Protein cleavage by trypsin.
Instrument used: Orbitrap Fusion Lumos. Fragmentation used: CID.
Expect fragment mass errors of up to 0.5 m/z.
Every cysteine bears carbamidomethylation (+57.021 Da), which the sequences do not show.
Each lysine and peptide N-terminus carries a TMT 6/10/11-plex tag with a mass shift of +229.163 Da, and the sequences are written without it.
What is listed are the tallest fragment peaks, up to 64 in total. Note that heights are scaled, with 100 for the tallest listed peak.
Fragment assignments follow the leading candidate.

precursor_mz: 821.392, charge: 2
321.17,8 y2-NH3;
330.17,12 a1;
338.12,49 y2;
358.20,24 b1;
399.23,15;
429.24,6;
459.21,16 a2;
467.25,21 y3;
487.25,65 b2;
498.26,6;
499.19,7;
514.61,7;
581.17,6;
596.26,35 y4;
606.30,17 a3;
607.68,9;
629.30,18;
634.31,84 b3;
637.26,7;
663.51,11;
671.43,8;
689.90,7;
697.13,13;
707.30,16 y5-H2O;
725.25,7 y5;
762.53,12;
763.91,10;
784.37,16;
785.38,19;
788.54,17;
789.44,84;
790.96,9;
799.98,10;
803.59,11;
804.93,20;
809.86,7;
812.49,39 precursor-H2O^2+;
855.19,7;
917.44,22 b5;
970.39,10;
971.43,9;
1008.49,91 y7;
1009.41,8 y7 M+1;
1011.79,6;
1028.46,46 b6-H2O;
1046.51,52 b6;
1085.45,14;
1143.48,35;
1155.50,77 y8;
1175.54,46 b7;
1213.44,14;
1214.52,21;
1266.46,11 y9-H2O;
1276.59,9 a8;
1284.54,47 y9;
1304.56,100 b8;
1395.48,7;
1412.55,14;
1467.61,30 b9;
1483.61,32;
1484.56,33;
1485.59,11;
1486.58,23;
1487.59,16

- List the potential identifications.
  QEFPWEEEYR
Certainty: 0.99

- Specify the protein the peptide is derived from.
  FIGNL1-interacting regulator of recombination and mitosis (FIRRM, Q9NSG2), residues 796 to 805.

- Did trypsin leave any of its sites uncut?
  Missed cleavages: none.

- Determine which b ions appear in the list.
  b1, b2, b3, b5, b6, b7, b8 and b9.

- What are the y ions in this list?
  y2, y3, y4, y5, y7, y8 and y9.